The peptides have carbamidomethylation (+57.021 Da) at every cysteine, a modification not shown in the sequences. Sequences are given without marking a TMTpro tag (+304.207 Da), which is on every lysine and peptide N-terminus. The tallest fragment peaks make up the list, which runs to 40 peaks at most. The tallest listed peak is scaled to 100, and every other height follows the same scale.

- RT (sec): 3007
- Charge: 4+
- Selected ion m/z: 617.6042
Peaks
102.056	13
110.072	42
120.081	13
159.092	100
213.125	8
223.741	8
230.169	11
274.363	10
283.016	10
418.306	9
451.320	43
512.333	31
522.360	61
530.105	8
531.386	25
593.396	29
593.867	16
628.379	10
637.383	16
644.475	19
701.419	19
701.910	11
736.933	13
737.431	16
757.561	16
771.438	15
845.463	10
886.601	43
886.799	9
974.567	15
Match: LIILEHYSQASEWAAK
Probability correct: 99%
Elemental formula: C102[13C]14H181N23[15N]4O31; Mass error: +4.4 ppm; Share of listed intensity explained: 83%; Bond coverage: 13 of 15; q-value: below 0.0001; Taxon: Mus musculus
Peak identities: y1+ (451.320), y2+ (522.360), y3+ (593.396), b1+ (418.306), b2+ (531.386), b3+ (644.475), b4+ (757.561), b5+ (886.601), b6++ (512.333), b7++ (593.867), b8++ (637.383), b9++ (701.419), b10++ (736.933), b8-H2O++ (628.379), b11-H2O++ (771.438), Imm-E (102.056), Imm-H (110.072), Imm-W (159.092), b10++ isotope (737.431)

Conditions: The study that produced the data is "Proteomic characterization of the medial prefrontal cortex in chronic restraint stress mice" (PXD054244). This one is from Mus musculus. Experimental condition: material: medial prefrontal cortex. The sample was digested using trypsin. Which instrument? Orbitrap Fusion Lumos.